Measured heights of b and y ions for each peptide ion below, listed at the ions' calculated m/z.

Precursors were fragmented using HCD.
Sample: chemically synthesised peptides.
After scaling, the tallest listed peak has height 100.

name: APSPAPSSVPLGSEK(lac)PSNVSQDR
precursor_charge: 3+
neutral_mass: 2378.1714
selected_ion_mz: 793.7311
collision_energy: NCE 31
moz: [169.097,175.119,256.129,290.146,353.182,418.204,424.219,451.720,505.237,521.272,551.778,604.305,608.304,659.815,695.336,718.348,794.404,805.380,902.433,978.487,1004.541,1014.006,1061.563,1102.549,1148.595,1154.574,1231.591,1277.637,1318.623,1375.645,1477.753,1488.729,1585.782]
int: [2.9,11.4,6.5,3.3,6.1,3.4,8.6,19.4,10.7,4.1,8.7,2.3,1.6,0.3,1.6,5.1,100.0,9.2,79.8,0.1,3.9,1.0,5.5,8.7,1.6,0.5,1.9,5.6,2.8,2.0,3.2,0.5,0.9]
ion: ["b2+","y1+","b3+","y2+","b4+","y3+","b5+","y8++","y4+","b6+","y9++","y5+","b7+","y11++","b8+","y6+","b9+","y7+","y8+","y18++","b11+","y19++","b12+","y9+","b13+","y22++","y10+","b14+","y11+","y12+","b15+","y13+","y14+"]

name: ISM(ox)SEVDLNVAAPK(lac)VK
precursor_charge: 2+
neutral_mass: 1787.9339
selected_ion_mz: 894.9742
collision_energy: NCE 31
moz: [147.113,201.123,246.181,348.159,435.191,543.350,613.361,614.387,663.302,685.424,721.398,772.387,784.493,821.921,838.432,891.413,898.536,1011.620,1126.647,1175.561,1225.715,1246.598,1343.651,1354.758,1441.790]
int: [36.3,29.6,11.9,11.7,15.2,100.0,2.2,14.6,6.2,21.3,6.6,5.9,13.7,3.7,8.7,4.2,21.6,3.3,25.4,0.8,17.8,3.1,1.7,4.0,1.8]
ion: ["y1+","b2+","y2+","b3+","b4+","y4+","y11++","y5+","b6+","y6+","y13++","b14++","y7+","b15++","y15++","b8+","y8+","y9+","y10+","b11+","y11+","b12+","b13+","y12+","y13+"]

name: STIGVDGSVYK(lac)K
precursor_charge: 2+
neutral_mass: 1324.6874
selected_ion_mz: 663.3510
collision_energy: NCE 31
moz: [147.113,189.087,302.171,347.229,359.193,458.261,510.292,569.311,573.288,609.361,696.393,753.414,868.441,967.509,1024.531,1137.615]
int: [22.0,52.3,4.2,34.1,37.4,3.9,41.5,8.5,1.5,13.3,9.7,43.1,83.5,21.0,100.0,16.3]
ion: ["y1+","b2+","b3+","y2+","b4+","b5+","y3+","y10++","b6+","y4+","y5+","y6+","y7+","y8+","y9+","y10+"]

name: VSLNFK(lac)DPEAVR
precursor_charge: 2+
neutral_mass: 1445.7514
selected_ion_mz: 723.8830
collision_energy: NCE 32
moz: [175.119,187.108,274.187,300.192,345.224,414.235,438.727,474.267,487.253,517.269,561.303,571.320,574.291,674.349,686.347,876.446,886.463,1033.531,1147.574,1260.658,1347.690]
int: [61.9,59.0,5.3,6.2,17.4,14.3,0.6,6.1,1.3,8.8,7.8,100.0,3.0,3.0,67.9,3.6,40.2,37.5,37.2,3.2,2.8]
ion: ["y1+","b2+","y2+","b3+","y3+","b4+","b7++","y4+","b8++","y8++","b5+","y5+","y9++","y11++","y6+","b7+","y7+","y8+","y9+","y10+","y11+"]